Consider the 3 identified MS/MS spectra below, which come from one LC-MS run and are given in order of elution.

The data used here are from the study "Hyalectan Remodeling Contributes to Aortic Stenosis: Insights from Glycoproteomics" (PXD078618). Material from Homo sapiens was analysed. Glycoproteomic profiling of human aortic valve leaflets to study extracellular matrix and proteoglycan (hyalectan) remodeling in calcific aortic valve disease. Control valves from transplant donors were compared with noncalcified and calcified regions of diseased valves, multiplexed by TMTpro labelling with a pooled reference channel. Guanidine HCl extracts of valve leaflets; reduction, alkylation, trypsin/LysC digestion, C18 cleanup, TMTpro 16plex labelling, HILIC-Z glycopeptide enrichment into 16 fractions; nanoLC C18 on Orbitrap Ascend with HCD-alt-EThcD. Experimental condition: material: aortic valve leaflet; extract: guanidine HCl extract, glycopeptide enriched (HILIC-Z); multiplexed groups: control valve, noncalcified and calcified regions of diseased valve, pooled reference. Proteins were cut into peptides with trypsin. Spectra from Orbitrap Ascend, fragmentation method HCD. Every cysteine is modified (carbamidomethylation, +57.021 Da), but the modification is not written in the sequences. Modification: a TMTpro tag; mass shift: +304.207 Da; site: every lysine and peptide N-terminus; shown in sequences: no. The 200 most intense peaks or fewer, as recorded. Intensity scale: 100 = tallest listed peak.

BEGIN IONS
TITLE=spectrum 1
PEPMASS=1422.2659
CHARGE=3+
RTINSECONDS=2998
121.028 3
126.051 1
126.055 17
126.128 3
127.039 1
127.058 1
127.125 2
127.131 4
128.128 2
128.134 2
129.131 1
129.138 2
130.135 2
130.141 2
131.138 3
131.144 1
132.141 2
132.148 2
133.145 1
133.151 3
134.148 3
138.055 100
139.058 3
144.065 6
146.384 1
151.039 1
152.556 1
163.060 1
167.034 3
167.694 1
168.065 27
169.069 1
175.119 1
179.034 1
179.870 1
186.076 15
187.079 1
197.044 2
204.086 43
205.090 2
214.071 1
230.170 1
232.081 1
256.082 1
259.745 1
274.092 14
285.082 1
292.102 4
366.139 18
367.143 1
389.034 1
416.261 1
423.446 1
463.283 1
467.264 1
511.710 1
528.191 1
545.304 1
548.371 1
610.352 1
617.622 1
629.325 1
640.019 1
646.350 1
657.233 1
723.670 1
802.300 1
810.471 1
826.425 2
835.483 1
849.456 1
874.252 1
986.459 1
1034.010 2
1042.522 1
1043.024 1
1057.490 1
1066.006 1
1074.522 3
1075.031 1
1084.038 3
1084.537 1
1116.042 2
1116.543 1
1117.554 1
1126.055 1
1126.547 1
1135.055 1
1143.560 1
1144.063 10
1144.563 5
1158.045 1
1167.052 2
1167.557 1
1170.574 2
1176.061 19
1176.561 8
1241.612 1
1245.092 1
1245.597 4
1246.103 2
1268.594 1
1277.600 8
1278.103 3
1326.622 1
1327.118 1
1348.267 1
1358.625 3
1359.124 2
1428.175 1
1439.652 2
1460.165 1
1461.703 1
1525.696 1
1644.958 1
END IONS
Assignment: GTFTDCALAN[Glycan:HexNAc5Hex5NeuAc1]M[Oxidation]TEQIR [fairly confident, 90%]
Assignments:
| m/z | ion |
|---|---|
| 175.119 | y1 |
| 416.261 | y3 |
| 463.283 | b2 |
| 826.425 | b5 |
| 1057.490 | b7 |
| 1170.574 | b8 |
| 1074.522 | y9-NH3 |
| 138.055 | ox HexNAc fragment |
| 144.065 | ox HexNAc fragment |
| 168.065 | ox HexNAc-2H2O |
| 186.076 | ox HexNAc-H2O |
| 204.086 | ox HexNAc |
| 274.092 | ox NeuAc-H2O |
| 292.102 | ox NeuAc |
| 366.139 | ox HexHexNAc |
| 528.191 | ox Hex2HexNAc |
| 1176.061 | Y1^2 |
| 1277.600 | Y2^2 |
| 1358.625 | Y3^2 |
| 1439.652 | Y4^2 |
| 126.128 | tag reporter |
| 127.125 | tag reporter |
| 127.131 | tag reporter |
| 128.128 | tag reporter |
| 128.134 | tag reporter |
| 129.131 | tag reporter |
| 129.138 | tag reporter |
| 130.135 | tag reporter |
| 130.141 | tag reporter |
| 131.138 | tag reporter |
| 131.144 | tag reporter |
| 132.141 | tag reporter |
| 132.148 | tag reporter |
| 133.145 | tag reporter |
| 133.151 | tag reporter |
| 134.148 | tag reporter |
| 139.058 | ox HexNAc fragment M+1 |
| 169.069 | ox HexNAc-2H2O M+1 |
| 187.079 | ox HexNAc-H2O M+1 |
| 205.090 | ox HexNAc M+1 |
| 367.143 | ox HexHexNAc M+1 |
| 1176.561 | Y1^2 M+1 |
| 1278.103 | Y2^2 M+1 |
| 1359.124 | Y3^2 M+1 |

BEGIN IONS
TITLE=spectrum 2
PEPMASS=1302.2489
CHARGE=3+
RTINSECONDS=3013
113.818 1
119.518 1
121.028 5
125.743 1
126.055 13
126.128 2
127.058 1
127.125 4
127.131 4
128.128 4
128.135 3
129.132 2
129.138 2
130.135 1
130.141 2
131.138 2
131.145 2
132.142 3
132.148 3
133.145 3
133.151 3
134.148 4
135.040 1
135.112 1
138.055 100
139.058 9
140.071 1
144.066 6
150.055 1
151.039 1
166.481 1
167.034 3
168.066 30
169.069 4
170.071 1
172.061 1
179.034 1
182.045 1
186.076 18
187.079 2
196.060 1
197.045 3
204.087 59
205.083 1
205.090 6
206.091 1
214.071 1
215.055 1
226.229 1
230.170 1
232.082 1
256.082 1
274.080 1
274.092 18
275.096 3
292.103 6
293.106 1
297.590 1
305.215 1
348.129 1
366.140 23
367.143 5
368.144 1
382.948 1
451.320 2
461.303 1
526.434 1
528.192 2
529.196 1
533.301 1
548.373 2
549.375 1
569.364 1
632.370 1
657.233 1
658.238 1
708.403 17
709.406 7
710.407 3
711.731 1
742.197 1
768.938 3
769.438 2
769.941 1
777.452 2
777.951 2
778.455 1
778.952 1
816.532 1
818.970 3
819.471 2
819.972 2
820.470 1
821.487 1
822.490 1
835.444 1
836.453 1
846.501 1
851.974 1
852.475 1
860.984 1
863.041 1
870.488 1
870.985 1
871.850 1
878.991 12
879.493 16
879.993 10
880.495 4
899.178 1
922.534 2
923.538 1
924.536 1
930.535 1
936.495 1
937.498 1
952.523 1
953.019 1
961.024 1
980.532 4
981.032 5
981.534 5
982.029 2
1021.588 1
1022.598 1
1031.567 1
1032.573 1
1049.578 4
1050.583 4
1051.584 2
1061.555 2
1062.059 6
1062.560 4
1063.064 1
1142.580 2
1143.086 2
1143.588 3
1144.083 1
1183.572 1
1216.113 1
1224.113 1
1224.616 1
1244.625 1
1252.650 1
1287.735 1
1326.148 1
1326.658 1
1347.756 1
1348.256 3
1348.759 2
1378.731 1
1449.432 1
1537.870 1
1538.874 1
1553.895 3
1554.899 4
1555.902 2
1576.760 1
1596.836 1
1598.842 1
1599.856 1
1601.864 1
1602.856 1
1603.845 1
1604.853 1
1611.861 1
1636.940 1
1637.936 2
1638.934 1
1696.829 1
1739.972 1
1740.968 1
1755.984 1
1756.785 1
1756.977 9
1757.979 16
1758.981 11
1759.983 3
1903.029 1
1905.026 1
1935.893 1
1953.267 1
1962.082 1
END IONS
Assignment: GGNVTLPCK plus an N-glycan near 2351 Da; its composition is open [fairly confident, 90%]
Assignments:
| m/z | ion |
|---|---|
| 451.320 | y1 |
| 708.403 | y3 |
| 821.487 | y4 |
| 922.534 | y5 |
| 138.055 | ox HexNAc fragment |
| 144.066 | ox HexNAc fragment |
| 168.066 | ox HexNAc-2H2O |
| 186.076 | ox HexNAc-H2O |
| 204.087 | ox HexNAc |
| 274.092 | ox NeuAc-H2O |
| 292.103 | ox NeuAc |
| 366.140 | ox HexHexNAc |
| 528.192 | ox Hex2HexNAc |
| 777.452 | Y0^2 |
| 878.991 | Y1^2 |
| 980.532 | Y2^2 |
| 1061.555 | Y3^2 |
| 1142.580 | Y4^2 |
| 1553.895 | Y0 |
| 1756.977 | Y1 |
| 305.215 | intact tag |
| 126.128 | tag reporter |
| 127.125 | tag reporter |
| 127.131 | tag reporter |
| 128.128 | tag reporter |
| 128.135 | tag reporter |
| 129.132 | tag reporter |
| 129.138 | tag reporter |
| 130.135 | tag reporter |
| 130.141 | tag reporter |
| 131.138 | tag reporter |
| 131.145 | tag reporter |
| 132.142 | tag reporter |
| 132.148 | tag reporter |
| 133.145 | tag reporter |
| 133.151 | tag reporter |
| 134.148 | tag reporter |
| 139.058 | ox HexNAc fragment M+1 |
| 169.069 | ox HexNAc-2H2O M+1 |
| 170.071 | ox HexNAc-2H2O M+2 |
| 187.079 | ox HexNAc-H2O M+1 |
| 205.090 | ox HexNAc M+1 |
| 206.091 | ox HexNAc M+2 |
| 275.096 | ox NeuAc-H2O M+1 |
| 293.106 | ox NeuAc M+1 |
| 367.143 | ox HexHexNAc M+1 |
| 368.144 | ox HexHexNAc M+2 |
| 529.196 | ox Hex2HexNAc M+1 |
| 709.406 | y3 M+1 |
| 710.407 | y3 M+2 |
| 777.951 | Y0^2 M+1 |
| 778.455 | Y0^2 M+2 |
| 778.952 | Y0^2 M+3 |
| 822.490 | y4 M+1 |
| 879.493 | Y1^2 M+1 |
| 879.993 | Y1^2 M+2 |
| 880.495 | Y1^2 M+3 |
| 923.538 | y5 M+1 |
| 924.536 | y5 M+2 |
| 981.032 | Y2^2 M+1 |
| 981.534 | Y2^2 M+2 |
| 982.029 | Y2^2 M+3 |
| 1143.086 | Y4^2 M+1 |
| 1143.588 | Y4^2 M+2 |
| 1144.083 | Y4^2 M+3 |
| 1554.899 | Y0 M+1 |
| 1555.902 | Y0 M+2 |
| 1757.979 | Y1 M+1 |
| 1758.981 | Y1 M+2 |
| 1759.983 | Y1 M+3 |

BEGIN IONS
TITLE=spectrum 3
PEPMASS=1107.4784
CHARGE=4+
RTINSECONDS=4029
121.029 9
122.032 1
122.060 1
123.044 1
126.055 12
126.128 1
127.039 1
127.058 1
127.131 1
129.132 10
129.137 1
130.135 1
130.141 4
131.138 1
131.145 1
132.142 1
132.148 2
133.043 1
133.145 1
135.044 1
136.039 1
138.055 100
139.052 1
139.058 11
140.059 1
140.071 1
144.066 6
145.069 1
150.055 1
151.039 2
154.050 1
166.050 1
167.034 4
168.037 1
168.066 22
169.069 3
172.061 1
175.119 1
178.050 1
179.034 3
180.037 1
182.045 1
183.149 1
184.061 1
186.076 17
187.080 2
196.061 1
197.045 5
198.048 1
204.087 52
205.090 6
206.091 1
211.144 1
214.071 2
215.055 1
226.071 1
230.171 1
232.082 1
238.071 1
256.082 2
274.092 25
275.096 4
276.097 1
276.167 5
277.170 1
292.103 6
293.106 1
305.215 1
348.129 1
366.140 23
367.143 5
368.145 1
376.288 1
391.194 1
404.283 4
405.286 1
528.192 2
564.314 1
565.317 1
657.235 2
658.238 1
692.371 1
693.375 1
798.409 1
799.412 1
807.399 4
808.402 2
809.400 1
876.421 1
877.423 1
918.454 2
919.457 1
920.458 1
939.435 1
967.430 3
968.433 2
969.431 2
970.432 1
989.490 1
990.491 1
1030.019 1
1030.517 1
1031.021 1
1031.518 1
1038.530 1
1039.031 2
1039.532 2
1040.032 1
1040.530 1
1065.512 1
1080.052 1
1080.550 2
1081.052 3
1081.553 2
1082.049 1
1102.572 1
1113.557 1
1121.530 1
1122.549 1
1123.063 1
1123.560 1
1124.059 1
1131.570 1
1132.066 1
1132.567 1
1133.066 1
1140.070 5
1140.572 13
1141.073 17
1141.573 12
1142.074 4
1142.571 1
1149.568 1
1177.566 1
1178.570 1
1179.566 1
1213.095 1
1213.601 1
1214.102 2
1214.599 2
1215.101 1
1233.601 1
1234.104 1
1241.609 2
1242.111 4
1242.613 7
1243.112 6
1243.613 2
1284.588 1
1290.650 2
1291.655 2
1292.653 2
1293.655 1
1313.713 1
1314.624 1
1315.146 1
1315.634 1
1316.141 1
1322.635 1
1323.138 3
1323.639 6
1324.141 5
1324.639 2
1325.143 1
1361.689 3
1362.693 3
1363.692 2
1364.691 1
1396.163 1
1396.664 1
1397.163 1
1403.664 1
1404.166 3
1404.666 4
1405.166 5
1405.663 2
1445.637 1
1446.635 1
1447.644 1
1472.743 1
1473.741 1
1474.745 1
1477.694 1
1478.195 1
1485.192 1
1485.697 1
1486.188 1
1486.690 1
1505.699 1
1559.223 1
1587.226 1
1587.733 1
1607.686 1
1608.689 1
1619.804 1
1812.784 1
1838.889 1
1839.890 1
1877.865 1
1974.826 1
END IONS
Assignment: VCQDCPLLAPLNDTR, glycosylated (about 2351 Da of glycan, composition uncertain) [fairly confident, 90%]
Assignments:
| m/z | ion |
|---|---|
| 276.167 | y2 |
| 404.283 | b1 |
| 564.314 | b2 |
| 807.399 | b4 |
| 967.430 | b5 |
| 1177.566 | b7 |
| 1290.650 | b8 |
| 1361.689 | b9 |
| 376.288 | a1 |
| 939.435 | a5 |
| 1149.568 | a7 |
| 138.055 | ox HexNAc fragment |
| 144.066 | ox HexNAc fragment |
| 168.066 | ox HexNAc-2H2O |
| 186.076 | ox HexNAc-H2O |
| 204.087 | ox HexNAc |
| 366.140 | ox HexHexNAc |
| 528.192 | ox Hex2HexNAc |
| 1140.070 | Y1^2 |
| 1241.609 | Y2^2 |
| 1322.635 | Y3^2 |
| 183.149 | int. PL-CO |
| 211.144 | int. PL |
| 133.043 | imm. C(cam) |
| 305.215 | intact tag |
| 126.128 | tag reporter |
| 127.131 | tag reporter |
| 129.132 | tag reporter |
| 129.137 | tag reporter |
| 130.135 | tag reporter |
| 130.141 | tag reporter |
| 131.138 | tag reporter |
| 131.145 | tag reporter |
| 132.142 | tag reporter |
| 132.148 | tag reporter |
| 133.145 | tag reporter |
| 139.058 | ox HexNAc fragment M+1 |
| 145.069 | ox HexNAc fragment M+1 |
| 169.069 | ox HexNAc-2H2O M+1 |
| 187.080 | ox HexNAc-H2O M+1 |
| 205.090 | ox HexNAc M+1 |
| 206.091 | ox HexNAc M+2 |
| 277.170 | y2 M+1 |
| 367.143 | ox HexHexNAc M+1 |
| 368.145 | ox HexHexNAc M+2 |
| 405.286 | b1 M+1 |
| 565.317 | b2 M+1 |
| 808.402 | b4 M+1 |
| 809.400 | b4 M+2 |
| 968.433 | b5 M+1 |
| 969.431 | b5 M+2 |
| 970.432 | b5 M+3 |
| 1140.572 | Y1^2 M+1 |
| 1141.073 | Y1^2 M+2 |
| 1141.573 | Y1^2 M+3 |
| 1178.570 | b7 M+1 |
| 1179.566 | b7 M+2 |
| 1242.111 | Y2^2 M+1 |
| 1242.613 | Y2^2 M+2 |
| 1243.112 | Y2^2 M+3 |
| 1291.655 | b8 M+1 |
| 1292.653 | b8 M+2 |
| 1293.655 | b8 M+3 |
| 1362.693 | b9 M+1 |
| 1363.692 | b9 M+2 |
| 1364.691 | b9 M+3 |